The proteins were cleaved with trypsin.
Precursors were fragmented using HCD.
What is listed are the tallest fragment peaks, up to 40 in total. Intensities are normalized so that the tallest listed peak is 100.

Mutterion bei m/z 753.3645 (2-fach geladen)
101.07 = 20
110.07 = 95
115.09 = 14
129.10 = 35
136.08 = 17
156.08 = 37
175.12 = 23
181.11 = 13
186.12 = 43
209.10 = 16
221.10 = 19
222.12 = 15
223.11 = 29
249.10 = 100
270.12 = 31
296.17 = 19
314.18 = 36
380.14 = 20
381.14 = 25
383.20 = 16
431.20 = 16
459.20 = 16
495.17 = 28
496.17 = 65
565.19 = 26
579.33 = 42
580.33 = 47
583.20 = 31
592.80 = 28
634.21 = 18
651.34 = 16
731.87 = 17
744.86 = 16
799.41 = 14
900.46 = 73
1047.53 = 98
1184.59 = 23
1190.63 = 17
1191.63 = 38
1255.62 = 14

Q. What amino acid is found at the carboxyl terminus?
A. Arginine, R.

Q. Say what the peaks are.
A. 175.12: y1, 799.41: y6, 900.46: y7, 1047.53: y8, 1184.59: y9, 592.80: y9^2, 1255.62: y10, 459.20: b4, 223.11: a2, 431.20: a4, 101.07: immonium Q, 110.07: immonium H, 136.08: immonium Y

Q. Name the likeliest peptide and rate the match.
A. SYAHFTQYGYLR (prob. 0.99)

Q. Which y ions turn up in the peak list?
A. y1, y6, y7, y8, y9 and y10.

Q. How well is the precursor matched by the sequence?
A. Theoretical m/z = 753.3622, thus error = +3.0 ppm.

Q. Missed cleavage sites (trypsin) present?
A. Zero.